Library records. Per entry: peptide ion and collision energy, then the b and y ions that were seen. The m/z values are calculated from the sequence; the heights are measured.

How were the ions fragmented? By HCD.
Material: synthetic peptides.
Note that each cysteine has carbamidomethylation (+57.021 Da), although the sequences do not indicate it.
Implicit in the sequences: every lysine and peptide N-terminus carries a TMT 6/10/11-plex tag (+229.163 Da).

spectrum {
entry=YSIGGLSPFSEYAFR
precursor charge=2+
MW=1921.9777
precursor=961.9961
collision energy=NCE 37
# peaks
175.119, int 55 y1
322.187, int 10 y2
393.234, int 86 b1
480.266, int 100 b2
556.288, int 53 y4
593.350, int 33 b3
650.371, int 27 b4
685.330, int 7 y5
707.393, int 46 b5
772.362, int 9 y6
820.477, int 55 b6
907.509, int 87 b7
919.431, int 6 y7
1016.484, int 43 y8
1103.516, int 34 y9
1151.630, int 10 b9
1216.600, int 10 y10
1238.662, int 5 b10
1273.621, int 18 y11
1330.643, int 75 y12
1367.704, int 17 b11
1443.727, int 27 y13
1530.768, int 63 b12
1601.805, int 4 b13
1748.873, int 9 b14
}

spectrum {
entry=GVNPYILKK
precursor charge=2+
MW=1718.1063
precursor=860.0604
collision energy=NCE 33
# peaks
287.192, int 27 b1
376.276, int 42 y1
386.260, int 47 b2
500.303, int 100 b3
597.356, int 6 b4
610.413, int 31 y6++
667.434, int 27 y7++
672.426, int 33 b8++
716.968, int 8 y8++
733.534, int 31 y2
760.419, int 25 b5
846.618, int 39 y3
873.503, int 32 b6
959.702, int 20 y4
986.587, int 14 b7
1122.765, int 8 y5
1219.818, int 67 y6
1333.861, int 21 y7
}

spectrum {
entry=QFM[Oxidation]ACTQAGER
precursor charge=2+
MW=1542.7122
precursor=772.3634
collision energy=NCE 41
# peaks
175.119, int 98 y1
304.162, int 12 y2
358.229, int 100 b1
361.183, int 10 y3
432.220, int 15 y4
505.297, int 34 b2
560.279, int 15 y5
652.333, int 10 b3
661.326, int 17 y6
723.370, int 7 b4
821.357, int 13 y7
892.394, int 33 y8
}

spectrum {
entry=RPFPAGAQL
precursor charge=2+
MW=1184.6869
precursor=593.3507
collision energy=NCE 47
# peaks
132.102, int 53 y1
260.160, int 8 y2
364.226, int 60 b4++
386.271, int 82 b1
399.745, int 53 b5++
428.256, int 100 b6++
459.256, int 2 y5
463.774, int 17 b7++
483.324, int 8 b2
527.803, int 7 b8++
556.309, int 16 y6
630.393, int 19 b3
703.377, int 2 y7
727.445, int 7 b4
798.482, int 10 b5
855.504, int 50 b6
926.541, int 9 b7
}